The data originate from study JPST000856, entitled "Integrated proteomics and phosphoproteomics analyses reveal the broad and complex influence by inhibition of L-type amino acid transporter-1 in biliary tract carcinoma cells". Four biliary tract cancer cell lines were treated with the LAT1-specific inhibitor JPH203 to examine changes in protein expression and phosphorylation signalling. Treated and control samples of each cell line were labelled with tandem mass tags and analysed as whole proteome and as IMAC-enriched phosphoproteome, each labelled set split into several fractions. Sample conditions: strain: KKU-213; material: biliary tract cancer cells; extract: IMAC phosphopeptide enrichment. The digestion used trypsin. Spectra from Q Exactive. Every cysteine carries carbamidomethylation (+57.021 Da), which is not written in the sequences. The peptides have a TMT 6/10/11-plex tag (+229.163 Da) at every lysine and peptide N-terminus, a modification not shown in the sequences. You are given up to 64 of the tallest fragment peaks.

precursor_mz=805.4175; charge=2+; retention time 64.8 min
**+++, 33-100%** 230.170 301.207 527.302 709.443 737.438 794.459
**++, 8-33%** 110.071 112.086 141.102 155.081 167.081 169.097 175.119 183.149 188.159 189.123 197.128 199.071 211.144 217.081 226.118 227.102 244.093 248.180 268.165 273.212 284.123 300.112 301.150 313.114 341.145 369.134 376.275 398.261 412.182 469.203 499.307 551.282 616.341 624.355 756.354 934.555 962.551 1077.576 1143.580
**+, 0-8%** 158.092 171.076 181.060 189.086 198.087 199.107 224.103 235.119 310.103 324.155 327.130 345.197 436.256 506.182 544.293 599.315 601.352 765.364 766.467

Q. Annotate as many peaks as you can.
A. 189.123 y2; 301.207 b1; 398.261 b2; 527.302 b3; 624.355 b4; 737.438 b5; 794.459 b6; 962.551 b8; 1077.576 b9; 273.212 a1; 499.307 a3; 709.443 a5; 766.467 a6; 934.555 a8; 226.118 int(GPA); 268.165 int(PLG); 284.123 int(PAD); 324.155 int(PEP); 341.145 int(GPAD); 412.182 int(PADQ); 436.256 int(PLGPA); 551.282 int(PLGPAD); 230.170 tag ion

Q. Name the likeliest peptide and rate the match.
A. APEPLGPADQSELG
Assignment confidence: 0.99

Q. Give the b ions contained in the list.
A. b1, b2, b3, b4, b5, b6, b8 and b9.

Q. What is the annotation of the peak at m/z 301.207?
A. Peak m/z 301.207 -> b1: the first residue (A), charge 1+.

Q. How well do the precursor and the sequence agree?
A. With a calculated m/z of 805.4172, the error comes to +0.4 ppm.

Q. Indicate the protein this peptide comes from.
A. Caveolae-associated protein 3 (CAVIN3, Q969G5), residues 141 to 154.